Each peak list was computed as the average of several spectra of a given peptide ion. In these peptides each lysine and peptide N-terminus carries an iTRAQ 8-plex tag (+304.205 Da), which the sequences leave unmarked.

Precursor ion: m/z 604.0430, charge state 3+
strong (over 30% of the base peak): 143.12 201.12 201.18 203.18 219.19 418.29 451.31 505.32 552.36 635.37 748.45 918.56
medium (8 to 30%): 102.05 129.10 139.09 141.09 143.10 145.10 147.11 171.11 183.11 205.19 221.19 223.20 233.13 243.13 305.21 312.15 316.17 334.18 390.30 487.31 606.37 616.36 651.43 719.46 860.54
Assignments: y1 451.31, y2 552.36, y3 651.43, b1 418.29, b2 505.32, b5 860.54, b2-H2O 487.31, b3-H2O 616.36, a1 390.30, a3 606.37, imm E 102.05, tag ion 305.21
Leading candidate: LSELLGIEVTK - very strong, 99%
PTMs: only the fixed ones
Formula: C68[13C]14H144N18[15N]2O24
Calculated monoisotopic mass: 1809.1073 Da
Matched intensity: 40%
Residues whose order the peaks leave open: E3-L5, G6-E8

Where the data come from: The biological material was derived from Arabidopsis thaliana. Which fragmentation method? HCD.